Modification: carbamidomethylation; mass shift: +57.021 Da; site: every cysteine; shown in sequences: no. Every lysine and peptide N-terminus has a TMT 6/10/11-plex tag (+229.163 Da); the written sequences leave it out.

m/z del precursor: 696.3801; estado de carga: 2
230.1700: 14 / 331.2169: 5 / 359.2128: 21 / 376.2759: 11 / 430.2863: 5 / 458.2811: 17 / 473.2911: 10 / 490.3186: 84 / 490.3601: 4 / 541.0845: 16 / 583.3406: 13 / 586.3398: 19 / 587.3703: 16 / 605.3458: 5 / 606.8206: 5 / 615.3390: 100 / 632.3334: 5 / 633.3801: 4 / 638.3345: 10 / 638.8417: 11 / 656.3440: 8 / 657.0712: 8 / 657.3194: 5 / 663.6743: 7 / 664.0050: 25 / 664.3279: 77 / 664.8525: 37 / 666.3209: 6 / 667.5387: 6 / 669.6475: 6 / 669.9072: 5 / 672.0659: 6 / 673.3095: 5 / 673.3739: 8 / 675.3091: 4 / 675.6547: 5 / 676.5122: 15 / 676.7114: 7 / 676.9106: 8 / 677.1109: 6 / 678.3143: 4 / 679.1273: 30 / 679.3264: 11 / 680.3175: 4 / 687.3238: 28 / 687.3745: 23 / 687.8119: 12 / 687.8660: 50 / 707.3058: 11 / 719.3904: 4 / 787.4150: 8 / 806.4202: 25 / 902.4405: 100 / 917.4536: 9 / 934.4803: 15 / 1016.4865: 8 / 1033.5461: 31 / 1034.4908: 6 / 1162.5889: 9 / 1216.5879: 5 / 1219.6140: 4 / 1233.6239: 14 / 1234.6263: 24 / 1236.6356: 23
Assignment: EVQSNDNK
Confidence in the match: 99%
Modified residues: only the fixed ones
Theoretical neutral mass: 1390.7458 Da
Precursor error: -0.1 ppm
Intensity explained: 44%
Backbone bonds with an ion: 7 of 7
Protein: Protein transport protein SEC7, putative (PF3D7_1442900, Q8IL42)
Location: 3211-3218
Precursor neutral mass: 1390.746 Da
Peak annotations: 376.28 is y1, 490.32 is y2, 605.35 is y3, 719.39 is y4, 806.42 is y5, 934.48 is y6, 1033.55 is y7, 359.21 is b1, 458.28 is b2, 586.34 is b3, 673.37 is b4, 787.42 is b5, 902.44 is b6, 1016.49 is b7, 473.29 is y2-NH3, 917.45 is y6-NH3, 656.34 is b4-NH3, 331.22 is a1, 430.29 is a2, 687.37 is p-H2O++, 687.87 is p-NH3++, 230.17 is cleaved tag

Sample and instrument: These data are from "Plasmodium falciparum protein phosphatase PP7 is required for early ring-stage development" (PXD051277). The analysed material came from Plasmodium falciparum 3D7. Experimental condition: strain: 3D7 DiCre PP7-HA:loxP; material: schizonts (saponin-lysed parasite pellet); medium: RPMI 1640 with Albumax II in human erythrocytes; extract: SMOAC phosphopeptide enrichment, basic reversed-phase fractionation; tmt channels: vehicle (DMSO) vs rapamycin-induced PP7 disruption, 5 each; fraction: fraction 4. The protease here was trypsin. The measurements used Orbitrap Eclipse as the mass spectrometer and CID for fragmentation.